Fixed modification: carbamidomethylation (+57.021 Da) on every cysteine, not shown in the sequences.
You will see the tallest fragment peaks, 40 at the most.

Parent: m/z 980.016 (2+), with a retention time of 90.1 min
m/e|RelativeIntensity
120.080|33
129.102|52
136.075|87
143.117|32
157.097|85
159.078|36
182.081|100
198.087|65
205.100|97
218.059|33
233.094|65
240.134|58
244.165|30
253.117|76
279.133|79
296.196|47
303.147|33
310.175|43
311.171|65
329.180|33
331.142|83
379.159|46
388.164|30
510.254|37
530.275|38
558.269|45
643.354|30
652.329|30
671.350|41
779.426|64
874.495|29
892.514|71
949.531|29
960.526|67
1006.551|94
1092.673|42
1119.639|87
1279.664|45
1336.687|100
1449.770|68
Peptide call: KTYITTALGGICGIIGSAY
Confidence: very strong, 99%
Molecular formula: C88H143N21O27S; Explained intensity: 50%; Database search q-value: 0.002; Source protein: NADH dehydrogenase [ubiquinone] 1 alpha subcomplex subunit 11 (Ndufa11, Q9D8B4); Residues: 21-39; Taxon: Mus musculus; Neutral mass: 1958.017 Da; Residues the ladder does not order: K1-A7, I15-S17
Assigned peaks: 182.081 is y1, 253.117 is y2, 510.254 is y5, 779.426 is b7, 892.514 is b8, 949.531 is b9, 1006.551 is b10, 1119.639 is b11, 1279.664 is b12, 1336.687 is b13, 1449.770 is b14, 379.159 is y4-H2O, 874.495 is b8-H2O, 218.059 is internal CG, 329.180 is internal IGSA, 331.142 is internal GIC, 388.164 is internal GGIC, 136.075 is imm. Y

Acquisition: Origin (species): Mus musculus. The sample: material: neural stem cell line from fetal forebrain. Digestion: trypsin. Spectrometer: Q Exactive.